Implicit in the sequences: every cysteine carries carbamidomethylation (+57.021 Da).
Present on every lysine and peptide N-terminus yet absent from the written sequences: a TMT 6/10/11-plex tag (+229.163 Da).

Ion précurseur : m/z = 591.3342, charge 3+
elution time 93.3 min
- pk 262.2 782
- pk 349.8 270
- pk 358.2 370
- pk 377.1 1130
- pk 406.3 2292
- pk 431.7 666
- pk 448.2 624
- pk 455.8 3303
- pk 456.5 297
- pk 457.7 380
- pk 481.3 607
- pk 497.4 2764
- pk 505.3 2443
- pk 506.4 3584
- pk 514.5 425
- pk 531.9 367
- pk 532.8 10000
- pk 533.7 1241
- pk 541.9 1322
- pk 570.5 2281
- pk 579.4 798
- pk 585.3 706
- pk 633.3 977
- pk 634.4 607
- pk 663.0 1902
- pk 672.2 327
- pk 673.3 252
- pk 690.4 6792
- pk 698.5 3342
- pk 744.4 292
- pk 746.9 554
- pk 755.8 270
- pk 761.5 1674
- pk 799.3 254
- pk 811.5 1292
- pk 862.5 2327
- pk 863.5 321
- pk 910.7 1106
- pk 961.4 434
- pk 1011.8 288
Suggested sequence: VLGAQIVTAGQGADSR (very strong)
Modifications: only the fixed ones | Elemental formula: C72[13C]4H131N22[15N]O25 | Precursor error: +0.9 ppm | Bonds covered: 10 of 15 | Source protein: Coenzyme A disulfide reductase (PAPYR_10563, A0ABQ8U5N0) | Position in protein: 450-465
Assigned peaks: y2 = 262.2, y3 = 377.1, b6++ = 406.3, y9++ = 431.7, y4 = 448.2, b7++ = 455.8, b8-H2O++ = 497.4, y5 = 505.3, b8++ = 506.4, b9-H2O++ = 532.8, b9++ = 541.9, b4 = 570.5, y6 = 633.3, b12++ = 663.0, y7 = 690.4, b5 or b13++ = 698.5, y8-NH3 = 744.4, y8 = 761.5, b6 = 811.5, y9 = 862.5, y9 iso1 = 863.5, b7 = 910.7, y10 = 961.4

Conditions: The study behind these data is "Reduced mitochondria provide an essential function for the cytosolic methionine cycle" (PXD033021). Sample organism: Paratrimastix pyriformis. Experimental condition: material: cells; tmt channels: differential centrifugation subcellular fractions (LOPIT). The enzyme used for digestion was trypsin. Instrument and fragmentation method: Orbitrap Fusion, CID. MS2 resolution: low (0.5 m/z tolerance).